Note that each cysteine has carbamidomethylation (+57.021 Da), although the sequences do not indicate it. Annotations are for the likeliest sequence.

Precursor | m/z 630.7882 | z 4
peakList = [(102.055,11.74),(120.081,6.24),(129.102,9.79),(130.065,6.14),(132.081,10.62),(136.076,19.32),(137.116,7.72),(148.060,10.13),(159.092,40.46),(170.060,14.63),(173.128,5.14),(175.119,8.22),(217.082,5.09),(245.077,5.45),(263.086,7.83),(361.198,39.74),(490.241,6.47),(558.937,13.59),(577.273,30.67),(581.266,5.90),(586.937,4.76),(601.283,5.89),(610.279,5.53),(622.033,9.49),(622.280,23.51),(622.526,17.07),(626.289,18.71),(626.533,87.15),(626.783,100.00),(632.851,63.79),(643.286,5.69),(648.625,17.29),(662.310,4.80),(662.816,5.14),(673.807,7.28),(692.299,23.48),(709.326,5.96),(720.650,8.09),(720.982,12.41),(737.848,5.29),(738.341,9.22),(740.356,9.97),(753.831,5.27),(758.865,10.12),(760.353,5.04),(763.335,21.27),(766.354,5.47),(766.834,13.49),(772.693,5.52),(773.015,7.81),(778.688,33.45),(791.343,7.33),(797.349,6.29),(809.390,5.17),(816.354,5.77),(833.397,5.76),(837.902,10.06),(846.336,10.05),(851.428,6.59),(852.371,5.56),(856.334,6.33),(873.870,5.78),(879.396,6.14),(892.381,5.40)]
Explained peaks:
  175.119 y1 +R
  361.198 y2 +W
  490.241 y3 +E
  577.273 y4 +S
  692.299 y5 +D
  763.335 y6 +A
  892.381 y7 +E
  758.865 y12(2+)
  809.390 y13(2+) +T
  837.902 y14(2+) +G
  558.937 y14(3+)
  778.688 y20(3+)
  846.336 b7
  737.848 b12(2+)
  766.354 b13(2+) +G
  879.396 b15(2+) +PE
  610.279 b16(3+) +A
  648.625 b17(3+) +D
  720.650 b19(3+) +SE
  626.289 precursor-H2O(4+)
  626.533 precursor-NH3(4+)
  217.082 int SE
  102.055 immonium E
  159.092 immonium W
  626.783 precursor-NH3(4+) M+1
  720.982 b19(3+) M+1
Top hit: WGDRDSEGTWRKGPEADSEWR (almost certain)
Chemical formula: C108H154N34O37; Monoisotopic mass: 2519.1214 Da; Mass error: +0.9 ppm; Explained intensity: 60%; Protein's organism: Homo sapiens; Observed mass: 2519.124 Da; Order not shown by the fragments: G2-E7, W10-K12

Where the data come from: Species: Homo sapiens. The sample: material: FFPE prostate tissue; extract: whole cell protein extract; method: super-SILAC spike-in, SAX fractionation, Q Exactive. Proteolysis was carried out with trypsin. The spectra were recorded with HCD fragmentation.